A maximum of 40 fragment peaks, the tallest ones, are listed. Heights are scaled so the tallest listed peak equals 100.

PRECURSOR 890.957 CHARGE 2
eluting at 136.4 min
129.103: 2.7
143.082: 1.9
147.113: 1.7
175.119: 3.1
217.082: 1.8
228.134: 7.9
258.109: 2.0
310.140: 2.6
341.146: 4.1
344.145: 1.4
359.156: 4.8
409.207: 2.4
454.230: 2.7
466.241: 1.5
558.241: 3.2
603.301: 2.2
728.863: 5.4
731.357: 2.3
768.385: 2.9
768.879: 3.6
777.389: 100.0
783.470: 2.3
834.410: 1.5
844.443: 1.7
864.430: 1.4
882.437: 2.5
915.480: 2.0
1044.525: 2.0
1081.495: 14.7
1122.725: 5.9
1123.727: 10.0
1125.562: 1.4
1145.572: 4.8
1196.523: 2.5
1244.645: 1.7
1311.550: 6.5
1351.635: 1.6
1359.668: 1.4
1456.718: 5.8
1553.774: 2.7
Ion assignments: y1+ at 175.12; y3+ at 466.24; y4+ at 603.30; y5+ at 731.36; y6+ at 844.44; y7+ at 915.48; y8+ at 1044.53; y9+ at 1145.57; y10+ at 1244.65; y11+ at 1359.67; y12+ at 1456.72; y12++ at 728.86; y13+ at 1553.77; y13++ at 777.39; y14++ at 834.41; b2+ at 228.13; y13-H2O++ at 768.39; y13-NH3++ at 768.88; precursor-NH3++ at 882.44; internal-PPD at 310.14; internal-PPDV at 409.21
Call: LNPPDVTEALQHYQR
Assignment confidence: 0.99
Modified residues: none | Molecular formula: C78H121N23O25 | Calculated mass: 1779.8904 Da | Matched intensity: 69% | Cleavages seen: 13 of 14 | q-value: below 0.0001 | Source protein: E3 SUMO-protein ligase RanBP2 (Nup358, A0A0B4K7J2) | Position in protein: 72-86 | Observed mass: 1779.899 Da

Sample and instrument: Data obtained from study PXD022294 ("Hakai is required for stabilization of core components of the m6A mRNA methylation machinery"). The sample originates from Drosophila melanogaster. The digesting enzyme was trypsin. Mass spectrometer Q Exactive Plus, fragmentation HCD.